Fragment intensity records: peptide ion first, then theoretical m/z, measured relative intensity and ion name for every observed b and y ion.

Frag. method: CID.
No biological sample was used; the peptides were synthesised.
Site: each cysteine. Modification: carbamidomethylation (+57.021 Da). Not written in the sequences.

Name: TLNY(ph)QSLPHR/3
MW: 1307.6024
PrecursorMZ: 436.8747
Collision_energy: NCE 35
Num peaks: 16
156.593 1 y2++
175.119 4 y1
205.119 6 y3++
215.139 12 b2
312.178 3 y2
329.182 3 b3
409.231 51 y3
490.721 7 y7++
522.315 2 y4
547.743 100 y8++
572.212 1 b4
604.285 4 y9++
609.347 4 y5
700.270 2 b5
737.405 2 y6
787.302 6 b6

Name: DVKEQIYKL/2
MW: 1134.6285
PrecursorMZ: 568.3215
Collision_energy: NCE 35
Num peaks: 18
215.103 2 b2
260.197 11 y2
343.198 2 b3
357.195 1 b6++
423.260 12 y3
438.727 11 b7++
461.274 56 y7++
472.240 7 b4
502.774 18 b8++
510.808 100 y8++
536.344 9 y4
600.299 5 b5
664.403 9 y5
713.383 22 b6
793.445 27 y6
876.446 36 b7
921.540 17 y7
1004.541 7 b8

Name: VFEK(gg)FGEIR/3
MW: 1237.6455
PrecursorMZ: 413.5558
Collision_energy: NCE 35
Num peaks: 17
175.119 5 y1
237.637 9 y4++
247.144 45 b2
288.203 40 y2
309.666 20 b4++
311.171 20 y5++
376.187 20 b3
383.200 40 b5++
432.240 25 y6++
474.267 96 y4
476.232 9 b7++
496.762 100 y7++
532.774 1 b8++
570.296 67 y8++
618.325 11 b4
621.336 24 y5
765.393 5 b5